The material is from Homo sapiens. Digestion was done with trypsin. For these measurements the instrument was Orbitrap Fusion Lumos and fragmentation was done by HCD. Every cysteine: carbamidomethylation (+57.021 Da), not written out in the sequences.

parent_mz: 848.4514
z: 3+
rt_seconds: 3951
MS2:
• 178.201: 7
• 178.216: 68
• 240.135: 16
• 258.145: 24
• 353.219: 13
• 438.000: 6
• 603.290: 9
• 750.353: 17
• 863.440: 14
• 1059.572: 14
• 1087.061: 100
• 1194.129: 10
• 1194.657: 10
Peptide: GVTIPYRPK[GG]PSSSPVIFAGGQDR
How sure: fairly high
Calculated monoisotopic mass: 2542.3292 Da
Intensity explained: 70%
Backbone bonds with an ion: 7 of 22
Protein's organism: Homo sapiens
Measured neutral mass: 2542.332 Da
Peak labels: 240.14 b3-H2O, 258.15 b3, 353.22 b4-H2O, 603.29 y6, 750.35 y7, 863.44 y8, 1059.57 y10, 1087.06 y19^2, 1194.13 y21^2